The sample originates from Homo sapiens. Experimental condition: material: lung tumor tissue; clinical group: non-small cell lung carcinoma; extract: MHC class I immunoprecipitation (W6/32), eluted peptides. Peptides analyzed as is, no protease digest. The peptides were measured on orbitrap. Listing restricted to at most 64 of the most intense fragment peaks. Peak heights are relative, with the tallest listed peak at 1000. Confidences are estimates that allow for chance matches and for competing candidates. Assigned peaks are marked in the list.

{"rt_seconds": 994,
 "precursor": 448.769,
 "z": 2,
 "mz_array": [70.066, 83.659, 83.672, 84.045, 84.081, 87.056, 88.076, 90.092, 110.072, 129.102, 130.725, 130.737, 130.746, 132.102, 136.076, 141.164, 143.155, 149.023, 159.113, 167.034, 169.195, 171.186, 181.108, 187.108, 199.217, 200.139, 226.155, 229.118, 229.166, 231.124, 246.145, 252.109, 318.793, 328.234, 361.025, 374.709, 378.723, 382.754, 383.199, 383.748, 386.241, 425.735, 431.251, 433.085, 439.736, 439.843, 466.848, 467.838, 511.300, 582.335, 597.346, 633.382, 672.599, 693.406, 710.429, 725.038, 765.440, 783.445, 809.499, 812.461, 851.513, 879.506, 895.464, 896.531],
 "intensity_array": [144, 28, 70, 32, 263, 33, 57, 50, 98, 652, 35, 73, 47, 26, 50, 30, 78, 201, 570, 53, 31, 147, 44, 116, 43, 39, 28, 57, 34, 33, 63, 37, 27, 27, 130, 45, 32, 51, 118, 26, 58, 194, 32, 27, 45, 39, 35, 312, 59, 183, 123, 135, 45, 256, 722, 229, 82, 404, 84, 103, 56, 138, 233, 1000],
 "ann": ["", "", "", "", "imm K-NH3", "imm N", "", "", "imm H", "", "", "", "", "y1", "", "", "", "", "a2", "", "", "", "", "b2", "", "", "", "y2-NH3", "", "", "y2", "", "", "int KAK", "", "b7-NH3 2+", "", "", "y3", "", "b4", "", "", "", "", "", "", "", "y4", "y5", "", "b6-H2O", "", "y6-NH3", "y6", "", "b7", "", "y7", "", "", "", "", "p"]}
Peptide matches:
- SVKAKHNL (confidence 0.99)
Mods: none
Chemical formula: C39H69N13O11
Share of listed intensity explained: 48%
Cleavages seen: 7 of 7
From protein: Serine/threonine-protein kinase PRP4 homolog (PRP4K, Q13523)
Taxon: Homo sapiens
Measured neutral mass: 895.523 Da
Order taken from the database: none